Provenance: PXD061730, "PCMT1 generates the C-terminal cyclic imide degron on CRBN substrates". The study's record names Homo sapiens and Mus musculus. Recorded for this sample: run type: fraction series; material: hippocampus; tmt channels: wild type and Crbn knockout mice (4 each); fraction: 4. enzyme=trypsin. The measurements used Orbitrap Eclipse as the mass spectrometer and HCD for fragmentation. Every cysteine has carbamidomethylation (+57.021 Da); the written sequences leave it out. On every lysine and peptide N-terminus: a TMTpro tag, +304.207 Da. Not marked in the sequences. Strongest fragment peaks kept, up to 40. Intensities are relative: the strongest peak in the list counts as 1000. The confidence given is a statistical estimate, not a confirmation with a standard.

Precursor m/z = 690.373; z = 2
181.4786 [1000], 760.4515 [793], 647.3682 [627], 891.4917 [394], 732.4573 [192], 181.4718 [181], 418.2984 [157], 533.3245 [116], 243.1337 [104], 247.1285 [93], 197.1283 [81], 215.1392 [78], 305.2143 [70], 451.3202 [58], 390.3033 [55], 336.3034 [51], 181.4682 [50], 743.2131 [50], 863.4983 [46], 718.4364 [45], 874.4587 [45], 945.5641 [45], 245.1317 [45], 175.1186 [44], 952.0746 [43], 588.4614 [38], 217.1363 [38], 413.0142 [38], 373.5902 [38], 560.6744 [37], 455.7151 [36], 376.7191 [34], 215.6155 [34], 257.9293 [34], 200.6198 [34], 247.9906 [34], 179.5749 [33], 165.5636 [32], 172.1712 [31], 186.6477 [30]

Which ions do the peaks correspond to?
247.1285,y2 +LD
418.2984,b1 +L
533.3245,b2 +D
647.3682,b3 +N
760.4515,b4 +L
891.4917,b5 +M
874.4587,b5-NH3
390.3033,a1
732.4573,a4
863.4983,a5
215.1392,LE-CO internal
217.1363,LM-CO internal
243.1337,LE internal
245.1317,LM internal
305.2143,cleaved tag

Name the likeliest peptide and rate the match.
  LDNLMLELD [very high, 99%]

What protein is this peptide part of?
Gamma-enolase (ENO2, P09104, Homo sapiens), residues 90 to 98; number of other genes with the same peptide: 1.

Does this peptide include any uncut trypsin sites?
There are none.

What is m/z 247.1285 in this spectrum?
That peak, m/z 247.1285, is y2: the last 2 residues (LD), charge 1+.

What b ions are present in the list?
b1, b2, b3, b4 and b5.